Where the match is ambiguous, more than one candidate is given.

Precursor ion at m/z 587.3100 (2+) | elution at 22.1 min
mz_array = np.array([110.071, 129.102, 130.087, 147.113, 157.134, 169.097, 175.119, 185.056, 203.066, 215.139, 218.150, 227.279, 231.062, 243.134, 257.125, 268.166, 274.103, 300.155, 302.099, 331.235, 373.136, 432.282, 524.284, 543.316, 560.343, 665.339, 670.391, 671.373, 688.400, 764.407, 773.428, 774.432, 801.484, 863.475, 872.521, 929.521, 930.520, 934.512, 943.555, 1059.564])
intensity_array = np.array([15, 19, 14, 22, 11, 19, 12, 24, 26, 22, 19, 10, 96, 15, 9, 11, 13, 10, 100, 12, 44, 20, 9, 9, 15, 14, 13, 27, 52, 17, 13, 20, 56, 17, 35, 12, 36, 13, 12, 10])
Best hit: DDAAIQQTLAK [99%]
Modified residues: none | Share of listed intensity explained: 69% | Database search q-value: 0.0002 | Peptide ends: one end was not made by the enzyme | Order not fixed by the main ion series: none
Labelled peaks: 129.102 y1-H2O | 130.087 y1-NH3 | 147.113 y1 | 203.066 a2 | 215.139 TL internal | 218.150 y2 | 231.062 b2 | 257.125 QQ internal | 274.103 a3 | 302.099 b3 | 331.235 y3 | 373.136 b4 | 432.282 y4 | 543.316 y5-NH3 | 560.343 y5 | 670.391 y6-H2O | 671.373 y6-NH3 | 688.400 y6 | 801.484 y7 | 872.521 y8 | 943.555 y9

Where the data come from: Peptides were produced with trypsin as the protease. Peptides were fragmented with HCD.